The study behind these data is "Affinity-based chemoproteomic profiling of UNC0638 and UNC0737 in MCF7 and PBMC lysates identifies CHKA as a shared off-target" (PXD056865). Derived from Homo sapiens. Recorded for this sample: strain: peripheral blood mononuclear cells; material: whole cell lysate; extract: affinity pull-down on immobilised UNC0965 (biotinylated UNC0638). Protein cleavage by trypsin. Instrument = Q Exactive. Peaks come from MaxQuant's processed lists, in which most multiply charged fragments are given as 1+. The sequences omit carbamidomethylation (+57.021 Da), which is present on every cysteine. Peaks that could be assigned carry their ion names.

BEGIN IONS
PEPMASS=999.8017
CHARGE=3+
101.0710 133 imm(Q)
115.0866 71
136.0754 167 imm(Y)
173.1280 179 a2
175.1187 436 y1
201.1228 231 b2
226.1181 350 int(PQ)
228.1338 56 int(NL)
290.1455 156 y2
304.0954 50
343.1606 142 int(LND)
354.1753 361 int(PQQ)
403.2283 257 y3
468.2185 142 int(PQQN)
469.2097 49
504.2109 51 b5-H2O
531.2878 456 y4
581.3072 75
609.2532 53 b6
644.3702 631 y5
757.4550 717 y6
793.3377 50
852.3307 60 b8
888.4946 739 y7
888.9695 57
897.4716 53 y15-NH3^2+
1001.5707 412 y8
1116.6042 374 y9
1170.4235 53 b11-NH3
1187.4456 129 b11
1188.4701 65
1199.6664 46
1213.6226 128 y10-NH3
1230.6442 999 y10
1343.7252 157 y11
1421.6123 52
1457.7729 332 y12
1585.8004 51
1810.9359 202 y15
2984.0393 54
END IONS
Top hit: SISSM[Oxidation]SENGYDPQQNLNDLMLLQLDR, probability 99%
Modified residues: oxidation on M5
Calculated mass: 2996.3856 Da
Mass error: -0.8 ppm
Bonds covered: 16 of 25
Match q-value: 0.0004
Protein match: Azurocidin (AZU1, P20160)
Observed mass: 2996.383 Da
Termini: one end was not made by the enzyme
Order not shown by the fragments: S1-I2, S3-S6, E7-N8, G9-D11, P12-Q14